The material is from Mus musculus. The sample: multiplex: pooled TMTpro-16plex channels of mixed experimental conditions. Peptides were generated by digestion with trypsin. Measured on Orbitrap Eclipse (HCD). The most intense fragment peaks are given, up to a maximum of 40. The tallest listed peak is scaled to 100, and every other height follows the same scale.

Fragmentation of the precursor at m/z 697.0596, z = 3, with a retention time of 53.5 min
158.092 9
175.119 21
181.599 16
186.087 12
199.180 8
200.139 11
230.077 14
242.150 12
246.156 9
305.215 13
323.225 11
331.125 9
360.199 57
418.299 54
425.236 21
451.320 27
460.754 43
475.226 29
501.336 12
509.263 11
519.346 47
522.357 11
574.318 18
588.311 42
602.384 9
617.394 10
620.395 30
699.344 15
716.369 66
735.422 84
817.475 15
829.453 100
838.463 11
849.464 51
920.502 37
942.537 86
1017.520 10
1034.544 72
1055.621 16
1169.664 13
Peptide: (tmtpro)-LTTDNANILLQIDNAR
How sure: firm
PTMs: a TMTpro tag on the N-terminus
Molecular formula: C83[13C]7H154N24[15N]2O30
Monoisotopic mass: 2088.1500 Da
Precursor mass error: +3.3 ppm
Intensity explained: 81%
Bond coverage: 15 of 15
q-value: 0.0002
Organism: Homo sapiens
Measured neutral mass: 2088.157 Da
Peptide ends: one end was not made by the enzyme
Residues whose order the peaks leave open: none
Peak labels: 175.119 -> y1, 246.156 -> y2, 360.199 -> y3, 475.226 -> y4, 588.311 -> y5, 716.369 -> y6, 829.453 -> y7, 942.537 -> y8, 1055.621 -> y9, 1169.664 -> y10, 418.299 -> b1, 519.346 -> b2, 620.395 -> b3, 735.422 -> b4, 849.464 -> b5, 920.502 -> b6, 1034.544 -> b7, 158.092 -> y1-17, 699.344 -> y6-17, 501.336 -> b2-18, 602.384 -> b3-18, 1017.520 -> b7-17, 186.087 -> int(NA), 230.077 -> int(DN), 242.150 -> int(LQ), 331.125 -> int(TDN), 305.215 -> tag ion